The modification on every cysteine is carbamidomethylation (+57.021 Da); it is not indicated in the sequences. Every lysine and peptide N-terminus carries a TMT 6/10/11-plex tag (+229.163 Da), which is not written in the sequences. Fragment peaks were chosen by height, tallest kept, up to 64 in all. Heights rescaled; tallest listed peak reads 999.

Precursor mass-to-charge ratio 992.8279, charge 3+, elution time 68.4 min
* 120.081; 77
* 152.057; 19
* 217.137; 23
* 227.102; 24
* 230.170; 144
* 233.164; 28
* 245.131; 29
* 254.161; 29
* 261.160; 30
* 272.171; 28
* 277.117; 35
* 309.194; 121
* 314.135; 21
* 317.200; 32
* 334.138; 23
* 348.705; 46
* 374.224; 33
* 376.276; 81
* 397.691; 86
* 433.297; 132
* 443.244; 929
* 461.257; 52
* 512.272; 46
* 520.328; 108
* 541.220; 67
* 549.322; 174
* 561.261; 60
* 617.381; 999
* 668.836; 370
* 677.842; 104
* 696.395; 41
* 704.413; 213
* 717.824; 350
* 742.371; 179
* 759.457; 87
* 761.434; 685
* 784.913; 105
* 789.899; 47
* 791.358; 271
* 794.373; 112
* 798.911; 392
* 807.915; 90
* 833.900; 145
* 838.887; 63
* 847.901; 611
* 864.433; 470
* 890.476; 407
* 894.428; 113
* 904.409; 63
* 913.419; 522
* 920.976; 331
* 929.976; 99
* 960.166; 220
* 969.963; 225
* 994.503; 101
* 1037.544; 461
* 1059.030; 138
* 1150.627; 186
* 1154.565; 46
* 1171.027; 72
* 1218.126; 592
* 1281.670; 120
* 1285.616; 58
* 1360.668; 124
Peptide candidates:
* SGS(+79.97)PRPTEPTDFLMLFEGSPSGK picked at isotope +1	0.99
Modifications: phosphorylation on S3
Elemental formula: C123[13C]8H206N29[15N]2O43PS
Theoretical neutral mass: 2974.4553 Da
Share of listed intensity explained: 86%
Cleavages seen: 17 of 22
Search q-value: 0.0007
Precursor neutral mass: 2975.462 Da (M+1 peak)
Order taken from the database: P4-R5, P6-E8, P9-D11
Fragment ions:
* 120.081; 77 F immonium
* 152.057; 19 ?
* 217.137; 23 int LM-28
* 227.102; 24 int EP
* 230.170; 144 whole tag
* 233.164; 28 int FL-28
* 245.131; 29 int LM
* 254.161; 29 int PR
* 261.160; 30 int FL
* 272.171; 28 ?
* 277.117; 35 int FE
* 309.194; 121 y_4^2+
* 314.135; 21 int PTD
* 317.200; 32 b_1
* 334.138; 23 int FEG
* 348.705; 46 b_5-98^2+
* 374.224; 33 b_2
* 376.276; 81 y_1
* 397.691; 86 b_5^2+
* 433.297; 132 y_2
* 443.244; 929 b_3-98
* 461.257; 52 ?
* 512.272; 46 b_8-98^2+
* 520.328; 108 y_3
* 541.220; 67 b_3
* 549.322; 174 ?
* 561.261; 60 b_8^2+
* 617.381; 999 y_4
* 668.836; 370 b_11-98^2+
* 677.842; 104 ?
* 696.395; 41 b_5-98
* 704.413; 213 y_5
* 717.824; 350 b_11^2+
* 742.371; 179 b_12-98^2+
* 759.457; 87 ?
* 761.434; 685 y_6
* 784.913; 105 ?
* 789.899; 47 ?
* 791.358; 271 b_12^2+
* 794.373; 112 b_5
* 798.911; 392 b_13-98^2+
* 807.915; 90 ?
* 833.900; 145 ?
* 838.887; 63 ?
* 847.901; 611 b_13^2+
* 864.433; 470 b_14-98^2+
* 890.476; 407 y_7
* 894.428; 113 ?
* 904.409; 63 b_14-18^2+
* 913.419; 522 b_14^2+
* 920.976; 331 b_15-98^2+
* 929.976; 99 ?
* 960.166; 220 ?
* 969.963; 225 b_15^2+
* 994.503; 101 b_16-98^2+
* 1037.544; 461 y_8
* 1059.030; 138 b_17-98^2+
* 1150.627; 186 y_9
* 1154.565; 46 ?
* 1171.027; 72 ?
* 1218.126; 592 y_20^2+
* 1281.670; 120 y_10
* 1285.616; 58 ?
* 1360.668; 124 ?

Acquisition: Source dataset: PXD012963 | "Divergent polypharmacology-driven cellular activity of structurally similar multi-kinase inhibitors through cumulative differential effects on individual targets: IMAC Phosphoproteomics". The sample comes from Homo sapiens. enzyme=trypsin. The instrument was Q Exactive.